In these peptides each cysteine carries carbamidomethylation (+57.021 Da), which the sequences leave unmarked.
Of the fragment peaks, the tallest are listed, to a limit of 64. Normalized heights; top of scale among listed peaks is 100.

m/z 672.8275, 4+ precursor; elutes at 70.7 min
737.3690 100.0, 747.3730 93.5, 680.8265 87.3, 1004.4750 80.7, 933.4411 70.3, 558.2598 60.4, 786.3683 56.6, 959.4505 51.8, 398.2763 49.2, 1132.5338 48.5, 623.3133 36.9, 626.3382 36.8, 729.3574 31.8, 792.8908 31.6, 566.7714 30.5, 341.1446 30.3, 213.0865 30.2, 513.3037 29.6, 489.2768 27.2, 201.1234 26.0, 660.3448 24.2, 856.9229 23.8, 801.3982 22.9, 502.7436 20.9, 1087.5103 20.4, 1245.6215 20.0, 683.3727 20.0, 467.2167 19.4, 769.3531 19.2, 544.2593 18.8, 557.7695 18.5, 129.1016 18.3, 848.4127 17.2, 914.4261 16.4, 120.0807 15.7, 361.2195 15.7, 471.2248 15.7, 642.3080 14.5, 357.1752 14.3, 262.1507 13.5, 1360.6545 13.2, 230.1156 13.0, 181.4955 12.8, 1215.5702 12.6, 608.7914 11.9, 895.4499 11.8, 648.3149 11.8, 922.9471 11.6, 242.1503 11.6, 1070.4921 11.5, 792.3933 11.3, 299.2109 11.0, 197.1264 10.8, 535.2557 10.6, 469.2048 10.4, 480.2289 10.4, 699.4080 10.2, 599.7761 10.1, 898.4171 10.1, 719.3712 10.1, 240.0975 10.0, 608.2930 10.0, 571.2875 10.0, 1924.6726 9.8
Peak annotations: 120.0807 (immonium F); 213.0865 (int PD); 242.1503 (int QL); 262.1507 (y2); 299.2109 (b3); 341.1446 (int PDQ); 357.1752 (int QLD); 361.2195 (y3); 398.2763 (b4); 467.2167 (y7++); 469.2048 (int PDQQ); 471.2248 (b9-H2O++); 480.2289 (b9++); 489.2768 (y4); 502.7436 (y8++); 513.3037 (b5); 535.2557 (b10-H2O++); 544.2593 (b10++); 557.7695 (y9-H2O++); 558.2598 (y9-NH3++); 566.7714 (y9++); 599.7761 (b11-NH3++); 608.2930 (b11++); 608.7914 (b11++ isotope); 623.3133 (y10++); 626.3382 (y5); 660.3448 (b6); 680.8265 (y11++); 683.3727 (b7-CH4SO); 729.3574 (b7-H2O); 737.3690 (y12++); 747.3730 (b7); 786.3683 (y6); 792.3933 (y13-H2O++); 792.8908 (y13-NH3++); 801.3982 (y13++); 856.9229 (y14-NH3++); 895.4499 (b9-CH4SO); 914.4261 (y15-NH3++); 922.9471 (y15++); 933.4411 (y7); 959.4505 (b9); 1004.4750 (y8); 1070.4921 (b10-NH3); 1087.5103 (b10); 1132.5338 (y9); 1215.5702 (b11); 1245.6215 (y10); 1360.6545 (y11)
Putative IDs:
* KGLVDM(ox)SPDQQLDIQAFCHQVSR - 0.99
Modified residues: oxidation on M6
Molecular formula: C113H182N34O38S2
Calculated monoisotopic mass: 2687.2796 Da
Mass error: +0.5 ppm
Matched intensity: 88%
Backbone bonds with an ion: 19 of 22
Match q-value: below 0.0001
Precursor neutral mass: 2687.281 Da

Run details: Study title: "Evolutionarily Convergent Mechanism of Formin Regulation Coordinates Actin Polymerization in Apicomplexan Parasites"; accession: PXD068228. The sample analysed here came from Toxoplasma gondii ME49. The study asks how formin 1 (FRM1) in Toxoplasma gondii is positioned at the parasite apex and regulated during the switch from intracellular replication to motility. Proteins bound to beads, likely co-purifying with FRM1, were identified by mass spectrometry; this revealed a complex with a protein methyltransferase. Sample conditions: strain: ME49; extract: in-gel tryptic digest. Protease: trypsin. Data acquired on Orbitrap Eclipse.